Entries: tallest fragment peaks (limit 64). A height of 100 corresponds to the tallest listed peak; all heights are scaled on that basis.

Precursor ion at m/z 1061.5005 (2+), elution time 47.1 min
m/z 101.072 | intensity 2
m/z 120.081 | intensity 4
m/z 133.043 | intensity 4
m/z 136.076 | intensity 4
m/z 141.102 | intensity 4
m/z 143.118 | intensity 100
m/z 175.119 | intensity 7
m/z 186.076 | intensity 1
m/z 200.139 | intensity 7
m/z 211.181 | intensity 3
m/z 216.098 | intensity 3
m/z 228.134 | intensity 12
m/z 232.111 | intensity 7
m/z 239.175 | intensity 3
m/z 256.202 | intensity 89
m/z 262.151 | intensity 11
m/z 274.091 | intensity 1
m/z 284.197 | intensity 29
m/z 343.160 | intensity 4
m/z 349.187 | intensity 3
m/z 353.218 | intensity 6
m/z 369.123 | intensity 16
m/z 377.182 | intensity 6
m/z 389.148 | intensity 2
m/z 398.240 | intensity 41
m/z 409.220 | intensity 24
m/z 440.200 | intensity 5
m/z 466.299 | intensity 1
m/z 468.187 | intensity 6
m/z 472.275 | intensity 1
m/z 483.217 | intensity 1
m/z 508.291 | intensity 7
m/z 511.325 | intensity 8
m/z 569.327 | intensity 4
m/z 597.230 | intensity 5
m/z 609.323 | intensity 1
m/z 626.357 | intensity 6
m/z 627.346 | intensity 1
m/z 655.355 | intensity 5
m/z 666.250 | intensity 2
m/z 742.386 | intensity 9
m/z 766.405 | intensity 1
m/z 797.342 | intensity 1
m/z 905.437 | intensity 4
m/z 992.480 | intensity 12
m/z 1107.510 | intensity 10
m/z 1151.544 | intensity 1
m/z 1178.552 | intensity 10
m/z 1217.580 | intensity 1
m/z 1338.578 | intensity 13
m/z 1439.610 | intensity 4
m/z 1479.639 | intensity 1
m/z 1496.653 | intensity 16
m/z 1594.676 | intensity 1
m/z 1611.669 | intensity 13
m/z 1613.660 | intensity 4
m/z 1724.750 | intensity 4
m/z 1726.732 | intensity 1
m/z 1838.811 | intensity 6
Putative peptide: [+57.0215]-LLNLDGTC[+57.0215]ADSYSFVFSR (0.65)
Neutral mass: 2120.986 Da
Marked peaks:
m/z 120.081: imm F
m/z 133.043: imm C(cam)
m/z 136.076: imm Y
m/z 143.118: a1
m/z 175.119: y1
m/z 200.139: int LN-CO
m/z 228.134: int LN
m/z 256.202: a2
m/z 262.151: y2
m/z 284.197: b2
m/z 343.160: int NLD
m/z 398.240: b3
m/z 409.220: y3
m/z 508.291: y4
m/z 511.325: b4
m/z 609.323: b5-NH3
m/z 626.357: b5
m/z 655.355: y5
m/z 742.386: y6
m/z 766.405: b7-H2O
m/z 797.342: y14-H2O(2+)
m/z 905.437: y7
m/z 992.480: y8
m/z 1107.510: y9
m/z 1178.552: y10
m/z 1338.578: y11
m/z 1439.610: y12
m/z 1479.639: y13-NH3
m/z 1496.653: y13
m/z 1594.676: y14-NH3
m/z 1611.669: y14
m/z 1724.750: y15
m/z 1838.811: y16

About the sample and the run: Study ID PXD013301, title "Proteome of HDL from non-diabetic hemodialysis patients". The sample material stems from Homo sapiens. Recorded for this sample: material: HDL from plasma; clinical group: hemodialysis, non-diabetic. The protease here was trypsin. The mass spectrometer was Q Exactive.